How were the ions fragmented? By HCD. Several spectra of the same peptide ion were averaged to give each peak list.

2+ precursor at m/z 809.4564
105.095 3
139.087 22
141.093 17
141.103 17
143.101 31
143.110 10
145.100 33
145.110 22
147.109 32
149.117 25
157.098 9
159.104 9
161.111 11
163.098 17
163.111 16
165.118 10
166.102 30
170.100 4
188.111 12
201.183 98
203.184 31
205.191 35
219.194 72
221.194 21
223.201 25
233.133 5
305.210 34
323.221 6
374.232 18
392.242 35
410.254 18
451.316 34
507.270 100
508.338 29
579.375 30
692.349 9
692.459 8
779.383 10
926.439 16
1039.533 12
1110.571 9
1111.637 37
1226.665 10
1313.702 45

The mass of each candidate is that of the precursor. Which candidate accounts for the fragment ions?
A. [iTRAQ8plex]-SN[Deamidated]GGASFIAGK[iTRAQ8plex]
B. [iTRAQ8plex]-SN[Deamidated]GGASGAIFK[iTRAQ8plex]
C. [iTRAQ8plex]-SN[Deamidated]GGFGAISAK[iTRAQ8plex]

Answer A: [iTRAQ8plex]-SN[Deamidated]GGASFIAGK[iTRAQ8plex]. Totals of matched b and y ions: 12 for A, 7 for B and 5 for C.

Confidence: 99%
Peak annotations:
tag ion 305.210
b1 392.242
y1 451.316
b2 507.270
y2 508.338
y3 579.375
b5 692.349
y4 692.459
b6 779.383
b8 1039.533
b9 1110.571
y9 1111.637
y10 1226.665